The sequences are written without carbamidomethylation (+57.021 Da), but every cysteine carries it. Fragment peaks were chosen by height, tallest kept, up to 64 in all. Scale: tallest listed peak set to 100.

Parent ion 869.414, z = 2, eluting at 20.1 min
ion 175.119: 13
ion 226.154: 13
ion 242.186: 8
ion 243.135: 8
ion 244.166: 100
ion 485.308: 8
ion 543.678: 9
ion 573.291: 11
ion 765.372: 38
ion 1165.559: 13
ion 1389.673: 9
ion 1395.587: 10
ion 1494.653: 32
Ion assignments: 244.166 y2 +PK, 1165.559 y10, 1395.587 y12 +DD, 242.186 b2 +KI, 573.291 b5 +TDD, 1494.653 b13, 226.154 y2-H2O
Candidate: KITDDGQIDETYDPK
Posterior probability: 90%
Alternatives: none close
Monoisotopic mass: 1736.8105 Da; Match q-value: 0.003; Neutral mass: 1736.813 Da; Order not fixed by the main ion series: K1-I2, G6-D13, P14-K15

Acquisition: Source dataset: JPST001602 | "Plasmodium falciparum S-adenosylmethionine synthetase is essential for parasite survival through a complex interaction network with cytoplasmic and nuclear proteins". Sample details: organism: Plasmodium falciparum; strain: NF54; extract: streptavidin pull-down of biotinylated proteins; method: nanoLC-MS/MS Orbitrap Exploris 480 DDA positive mode. Cleaved with trypsin. Dissociation method: HCD.